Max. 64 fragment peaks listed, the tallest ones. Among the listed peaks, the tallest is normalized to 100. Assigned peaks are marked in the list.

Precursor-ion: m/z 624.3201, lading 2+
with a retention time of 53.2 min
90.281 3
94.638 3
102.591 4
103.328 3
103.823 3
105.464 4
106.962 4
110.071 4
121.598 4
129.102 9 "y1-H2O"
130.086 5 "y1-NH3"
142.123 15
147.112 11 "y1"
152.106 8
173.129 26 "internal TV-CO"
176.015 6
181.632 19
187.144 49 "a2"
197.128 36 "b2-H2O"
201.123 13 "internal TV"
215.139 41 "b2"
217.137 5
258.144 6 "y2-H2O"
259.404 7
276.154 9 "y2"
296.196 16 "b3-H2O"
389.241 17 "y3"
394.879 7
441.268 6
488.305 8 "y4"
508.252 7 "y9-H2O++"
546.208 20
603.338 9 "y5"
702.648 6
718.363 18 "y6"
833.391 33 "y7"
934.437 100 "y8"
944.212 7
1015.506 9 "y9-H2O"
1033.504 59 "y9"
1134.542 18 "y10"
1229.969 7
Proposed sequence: LTVTDDDVIEK, 0.99
Mods: none
Formula: C53H90N12O22
Monoisotopic mass: 1246.6293 Da
Precursor error: -2.9 ppm
Intensity explained: 77%
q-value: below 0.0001
Stretches of unproven order: none

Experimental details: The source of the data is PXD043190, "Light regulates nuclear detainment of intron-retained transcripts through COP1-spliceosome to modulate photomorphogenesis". The sample analysed here came from Arabidopsis thaliana. Peptides were generated by digestion with trypsin. The fragmentation method was HCD, and the measurements were made on Orbitrap Fusion.